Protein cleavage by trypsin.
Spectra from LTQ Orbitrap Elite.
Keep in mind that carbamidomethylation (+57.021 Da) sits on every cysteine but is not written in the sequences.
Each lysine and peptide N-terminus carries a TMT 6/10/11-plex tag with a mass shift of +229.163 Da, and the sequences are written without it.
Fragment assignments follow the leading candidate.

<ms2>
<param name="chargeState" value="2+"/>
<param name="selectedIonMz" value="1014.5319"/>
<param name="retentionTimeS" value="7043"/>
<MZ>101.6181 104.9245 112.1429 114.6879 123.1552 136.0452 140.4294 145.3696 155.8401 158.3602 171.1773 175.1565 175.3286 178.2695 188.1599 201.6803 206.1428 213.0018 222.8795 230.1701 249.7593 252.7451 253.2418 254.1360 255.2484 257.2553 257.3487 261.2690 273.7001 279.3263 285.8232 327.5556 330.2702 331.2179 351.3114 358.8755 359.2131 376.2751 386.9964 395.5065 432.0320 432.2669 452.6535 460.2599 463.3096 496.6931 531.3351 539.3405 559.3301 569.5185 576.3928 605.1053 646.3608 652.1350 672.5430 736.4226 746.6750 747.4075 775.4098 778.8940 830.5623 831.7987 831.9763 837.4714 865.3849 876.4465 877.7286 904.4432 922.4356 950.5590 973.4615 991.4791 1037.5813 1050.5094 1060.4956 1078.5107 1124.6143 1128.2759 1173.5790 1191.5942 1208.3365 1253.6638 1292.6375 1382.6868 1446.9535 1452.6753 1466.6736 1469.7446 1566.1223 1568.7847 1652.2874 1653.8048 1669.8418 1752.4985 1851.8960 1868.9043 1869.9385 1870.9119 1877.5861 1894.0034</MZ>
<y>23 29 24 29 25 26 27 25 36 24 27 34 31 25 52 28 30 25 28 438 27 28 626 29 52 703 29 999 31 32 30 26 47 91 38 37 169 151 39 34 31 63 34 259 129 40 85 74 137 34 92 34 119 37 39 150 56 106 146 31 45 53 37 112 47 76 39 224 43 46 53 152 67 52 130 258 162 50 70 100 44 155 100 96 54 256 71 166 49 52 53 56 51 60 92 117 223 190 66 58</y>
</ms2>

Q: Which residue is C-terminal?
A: Lysine, K.

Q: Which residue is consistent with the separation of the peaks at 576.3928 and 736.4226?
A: The peaks are 160.0298 apart, matching cysteine (C) with carbamidomethylation with residue mass 160.0306.

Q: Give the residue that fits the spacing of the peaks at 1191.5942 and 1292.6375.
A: A residue mass of 101.0477, that of threonine (T), matches the observed gap of 101.0433.

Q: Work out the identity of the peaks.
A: y1 +K at 376.2751, y2 +S at 463.3096, y3 +L at 576.3928, y4 +C at 736.4226, y5 +T at 837.4714, y6 +L at 950.5590, y7 +S at 1037.5813, y8 +S at 1124.6143, y9 +E at 1253.6638, y10 +E at 1382.6868, y11 +S at 1469.7446, y12 +V at 1568.7847, y13 +T at 1669.8418, b1 +E at 359.2131, b2 +T at 460.2599, b3 +V at 559.3301, b4 +S at 646.3608, b5 +E at 775.4098, b6 +E at 904.4432, b7 +S at 991.4791, b8 +S at 1078.5107, b9 +L at 1191.5942, b10 +T at 1292.6375, b11 +C at 1452.6753, b7-H2O at 973.4615, b8-H2O at 1060.4956, b9-H2O at 1173.5790, a1 at 331.2179, a2 at 432.2669, a3 at 531.3351, a5 at 747.4075, a6 at 876.4465, a8 at 1050.5094, tag ion at 230.1701

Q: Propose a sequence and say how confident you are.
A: ETVSEESSLTCLSK - 99%

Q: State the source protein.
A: Elongation factor 2 (MGAL_10B026869, A0A8B6EYD8), residues 565 to 578.

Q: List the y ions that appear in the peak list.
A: y1, y2, y3, y4, y5, y6, y7, y8, y9, y10, y11, y12 and y13.

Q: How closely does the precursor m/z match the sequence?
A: The calculated value is m/z 1014.5322, and the resulting error is -0.3 ppm.